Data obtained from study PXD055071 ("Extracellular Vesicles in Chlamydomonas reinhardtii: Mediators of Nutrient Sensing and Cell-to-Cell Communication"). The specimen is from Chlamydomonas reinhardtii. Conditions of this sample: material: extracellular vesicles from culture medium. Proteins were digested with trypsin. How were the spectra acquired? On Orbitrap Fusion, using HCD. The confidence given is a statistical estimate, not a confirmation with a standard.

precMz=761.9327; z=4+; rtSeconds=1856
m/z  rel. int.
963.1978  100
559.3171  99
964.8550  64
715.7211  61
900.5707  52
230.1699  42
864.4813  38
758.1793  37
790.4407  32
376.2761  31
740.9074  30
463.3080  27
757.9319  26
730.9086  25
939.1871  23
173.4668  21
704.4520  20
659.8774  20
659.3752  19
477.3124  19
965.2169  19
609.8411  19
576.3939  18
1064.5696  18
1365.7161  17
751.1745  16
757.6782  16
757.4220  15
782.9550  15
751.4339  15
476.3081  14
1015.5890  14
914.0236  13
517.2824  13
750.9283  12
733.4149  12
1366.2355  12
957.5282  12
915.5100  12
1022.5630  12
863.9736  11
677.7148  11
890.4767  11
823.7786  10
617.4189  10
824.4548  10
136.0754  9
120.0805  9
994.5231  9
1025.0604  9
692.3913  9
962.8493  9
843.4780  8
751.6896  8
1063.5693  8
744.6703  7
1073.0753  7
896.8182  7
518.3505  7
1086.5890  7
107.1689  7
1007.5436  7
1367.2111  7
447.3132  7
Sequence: [TMT6plex]-ASEK[TMT6plex]QDTVYVFFRDPVQISK[TMT6plex]
Probability correct: 99%
Other possibilities: none in contention
Precursor mass error: +2.2 ppm | Backbone bonds with an ion: 14 of 19 | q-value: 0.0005
Fragment annotation:
- F immonium, 120.08
- Y immonium, 136.08
- tag ion, 230.17
- y1, 376.28
- y2, 463.31
- b3, 517.28
- b6(2+), 559.32
- y3, 576.39
- b7(2+), 609.84
- b8(2+), 659.38
- b8(2+) iso1, 659.88
- y4, 704.45
- b14(3+), 715.72
- y10(2+), 733.41
- b9(2+), 740.91
- precursor-H2O(4+), 757.42
- precursor-NH3(4+), 757.68
- precursor-NH3(4+) iso1, 757.93
- precursor-NH3(4+) iso2, 758.18
- y11(2+), 782.96
- b10(2+), 790.44
- b17(3+), 823.78
- y17(3+), 843.48
- b11(2+), 863.97
- y12(2+), 864.48
- b19(3+), 890.48
- y6, 900.57
- y13(2+), 914.02
- y19(3+), 915.51
- y7, 1015.59
- b14-NH3(2+), 1064.57
- b14(2+), 1073.08